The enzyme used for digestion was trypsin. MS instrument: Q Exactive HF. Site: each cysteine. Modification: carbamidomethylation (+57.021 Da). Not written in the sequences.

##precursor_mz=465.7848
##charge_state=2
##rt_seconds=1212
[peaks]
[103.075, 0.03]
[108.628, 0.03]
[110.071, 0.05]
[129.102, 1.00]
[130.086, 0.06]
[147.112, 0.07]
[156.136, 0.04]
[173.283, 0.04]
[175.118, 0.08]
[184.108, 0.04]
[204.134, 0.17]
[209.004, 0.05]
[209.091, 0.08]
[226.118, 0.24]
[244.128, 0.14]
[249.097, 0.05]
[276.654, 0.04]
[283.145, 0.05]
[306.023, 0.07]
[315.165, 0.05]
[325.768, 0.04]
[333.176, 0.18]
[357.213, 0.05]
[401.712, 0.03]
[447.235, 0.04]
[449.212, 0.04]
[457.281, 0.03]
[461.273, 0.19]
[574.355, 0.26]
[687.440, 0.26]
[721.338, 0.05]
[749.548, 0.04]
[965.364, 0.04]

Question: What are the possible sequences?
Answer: DKLIKEGK
Conf.: near certain

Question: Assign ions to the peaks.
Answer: y(1)-H2O at 129.10; y(6) at 687.44; y(5) at 574.36; b(2)-H2O at 226.12; y(4) at 461.27; y(3) at 333.18; y(2) at 204.13; b(2) at 244.13; y(1) at 147.11; y(1)-NH3 at 130.09; y(3)-H2O at 315.17; b(3) at 357.21

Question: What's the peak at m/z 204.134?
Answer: The ion observed at m/z 204.134 is y(2). It represents the last 2 residues (GK), charge 1+.

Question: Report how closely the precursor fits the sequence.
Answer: Calculated m/z 465.7846 implies an error of +0.5 ppm.

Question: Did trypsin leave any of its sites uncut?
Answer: Yes; the enzyme missed 2, after K2 and K5.

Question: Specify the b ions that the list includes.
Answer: b2 and b3.